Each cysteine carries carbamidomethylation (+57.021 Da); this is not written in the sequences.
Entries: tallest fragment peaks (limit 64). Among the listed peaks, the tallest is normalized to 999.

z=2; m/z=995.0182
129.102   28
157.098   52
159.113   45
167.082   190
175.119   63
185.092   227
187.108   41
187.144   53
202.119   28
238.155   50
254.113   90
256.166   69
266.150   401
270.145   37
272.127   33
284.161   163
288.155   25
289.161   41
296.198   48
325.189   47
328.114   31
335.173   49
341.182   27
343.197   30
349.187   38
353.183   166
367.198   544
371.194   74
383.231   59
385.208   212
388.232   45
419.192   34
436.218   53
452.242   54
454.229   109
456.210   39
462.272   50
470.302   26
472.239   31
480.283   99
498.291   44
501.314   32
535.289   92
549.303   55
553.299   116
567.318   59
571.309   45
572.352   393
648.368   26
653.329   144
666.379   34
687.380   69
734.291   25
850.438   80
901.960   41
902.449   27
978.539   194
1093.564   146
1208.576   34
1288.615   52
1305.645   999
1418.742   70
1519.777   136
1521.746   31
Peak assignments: 157.098 is internal SP-CO | 159.113 is a2 | 167.082 is internal SP-H2O | 175.119 is y1 | 185.092 is internal SP | 187.108 is b2 | 254.113 is internal SPS-H2O | 256.166 is a3 | 266.150 is b3-H2O | 270.145 is internal SVT-H2O | 272.127 is internal SPS | 284.161 is b3 | 288.155 is internal SVT | 289.161 is y2 | 328.114 is internal PDD | 343.197 is a4 | 353.183 is b4-H2O | 371.194 is b4 | 385.208 is internal PSVT | 388.232 is y3 | 456.210 is internal PDDK | 498.291 is internal PSVTI | 501.314 is y4 | 553.299 is b6-H2O | 571.309 is b6 | 572.352 is y5 | 653.329 is y11^2+ | 666.379 is b7-H2O | 687.380 is y6 | 850.438 is y7 | 978.539 is y8 | 1093.564 is y9 | 1288.615 is y11-NH3 | 1305.645 is y11 | 1418.742 is y12 | 1519.777 is y13
Candidate: VSPSVTIPDDKYDALVNR
ID confidence: 0.99
Precursor error: +0.2 ppm
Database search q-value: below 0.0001
Source protein: Malate dehydrogenase (tca-16, U9WGI5)
Position in protein: 191-208
Measured neutral mass: 1988.022 Da
Residues whose order the peaks leave open: V1-S2, P8-D9

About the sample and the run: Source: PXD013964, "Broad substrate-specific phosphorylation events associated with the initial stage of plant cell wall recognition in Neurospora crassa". The sample analysed here came from Neurospora crassa. Conditions of this sample: strain: FGSC 2489; genotype: wild type; medium: Vogel's salts, pre-grown on 2% sucrose; treatment: D-galacturonic acid + L-rhamnose; dose: 1 mM each; time: 2 minute. Proteins were digested with trypsin. Instrument for these spectra: Q Exactive.